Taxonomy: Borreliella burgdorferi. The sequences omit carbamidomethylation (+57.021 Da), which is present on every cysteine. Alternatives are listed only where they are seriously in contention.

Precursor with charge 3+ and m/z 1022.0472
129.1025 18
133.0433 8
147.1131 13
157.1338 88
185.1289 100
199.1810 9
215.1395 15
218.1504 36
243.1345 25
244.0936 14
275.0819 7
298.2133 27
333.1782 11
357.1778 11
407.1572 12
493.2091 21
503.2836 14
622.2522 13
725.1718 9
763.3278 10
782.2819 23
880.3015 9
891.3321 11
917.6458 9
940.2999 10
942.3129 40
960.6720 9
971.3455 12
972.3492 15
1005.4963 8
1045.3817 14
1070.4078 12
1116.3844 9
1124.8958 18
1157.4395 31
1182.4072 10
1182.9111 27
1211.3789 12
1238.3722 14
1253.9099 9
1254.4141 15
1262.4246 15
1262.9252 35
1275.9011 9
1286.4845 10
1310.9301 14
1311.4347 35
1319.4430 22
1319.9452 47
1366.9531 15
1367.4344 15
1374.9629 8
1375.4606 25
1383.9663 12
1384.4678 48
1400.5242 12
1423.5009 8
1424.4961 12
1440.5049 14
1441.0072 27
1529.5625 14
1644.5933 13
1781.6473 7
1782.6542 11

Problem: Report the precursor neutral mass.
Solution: The neutral mass is 3063.120 Da, from (m/z − 1.00728) × 3.

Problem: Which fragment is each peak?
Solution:
  147.1131 y1 +K
  218.1504 y2 +A
  333.1782 y3 +D
  493.2091 y4 +C
  622.2522 y5 +E
  782.2819 y6 +C
  942.3129 y7 +C
  1070.4078 y8 +K
  1157.4395 y9 +S
  1286.4845 y10 +E
  1400.5242 y11 +N
  1529.5625 y12 +E
  1644.5933 y13 +D
  1781.6473 y14 +H
  891.3321 y14++
  971.3455 y15++ +C
  1124.8958 y17++ +CF
  1182.4072 y18++ +D
  1262.4246 y19++ +C
  1319.4430 y20++ +N
  1383.9663 y21++ +E
  1440.5049 y22++ +L
  960.6720 y22+++
  185.1289 b2 +AL
  298.2133 b3 +L
  129.1025 y1-H2O
  1116.3844 y17-NH3++
  1253.9099 y19-NH3++
  1310.9301 y20-NH3++
  1374.9629 y21-H2O++
  1375.4606 y21-NH3++
  157.1338 a2
  215.1395 internal-LE-CO
  243.1345 internal-LE
  244.0936 internal-EN
  275.0819 internal-NC
  357.1778 internal-LEN
  133.0433 imm. C(cam)
  1182.9111 y18++ isotope
  1254.4141 y19-NH3++ isotope
  1262.9252 y19++ isotope
  1311.4347 y20-NH3++ isotope
  1319.9452 y20++ isotope
  1441.0072 y22++ isotope
  1782.6542 y14 isotope

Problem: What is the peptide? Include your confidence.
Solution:
* ALLENCDCFCHDENESKCCECDAK: 0.99